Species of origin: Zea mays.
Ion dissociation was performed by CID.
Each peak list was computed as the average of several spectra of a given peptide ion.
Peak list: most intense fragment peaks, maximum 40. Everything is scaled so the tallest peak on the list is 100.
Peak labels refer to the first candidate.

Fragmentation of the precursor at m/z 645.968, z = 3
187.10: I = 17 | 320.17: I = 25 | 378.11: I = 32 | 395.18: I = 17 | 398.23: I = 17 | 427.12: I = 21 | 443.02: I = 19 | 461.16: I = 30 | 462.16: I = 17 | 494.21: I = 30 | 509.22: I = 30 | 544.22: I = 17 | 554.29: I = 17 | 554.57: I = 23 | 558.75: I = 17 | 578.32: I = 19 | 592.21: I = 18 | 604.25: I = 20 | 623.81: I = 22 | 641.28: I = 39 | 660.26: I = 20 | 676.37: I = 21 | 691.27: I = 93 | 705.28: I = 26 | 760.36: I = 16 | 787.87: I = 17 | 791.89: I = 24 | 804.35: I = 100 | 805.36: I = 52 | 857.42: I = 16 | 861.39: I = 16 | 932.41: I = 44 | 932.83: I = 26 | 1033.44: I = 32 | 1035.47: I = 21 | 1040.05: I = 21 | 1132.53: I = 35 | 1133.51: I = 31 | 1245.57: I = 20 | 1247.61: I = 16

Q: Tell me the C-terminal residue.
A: Lysine, symbol K.

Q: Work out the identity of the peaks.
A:
494.21	y4
641.28	y5
932.41	y7
1033.44	y8
861.39	y14^2
461.16	b4
592.21	b5
691.27	b6
804.35	b7
1132.53	b10
187.10	a2
378.11	MDM internal
805.36	b7 isotope

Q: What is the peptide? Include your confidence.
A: DVMDMVLVTQYFDTMK (0.99)

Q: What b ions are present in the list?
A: b4, b5, b6, b7 and b10.

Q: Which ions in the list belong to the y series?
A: y4, y5, y7, y8 and y14.

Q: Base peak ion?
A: m/z 804.35 is b7: the first 7 residues (DVMDMVL), charge 1+.

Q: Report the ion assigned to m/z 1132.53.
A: The ion at m/z 1132.53 is b10, corresponding to the first 10 residues (DVMDMVLVTQ), charge 1+.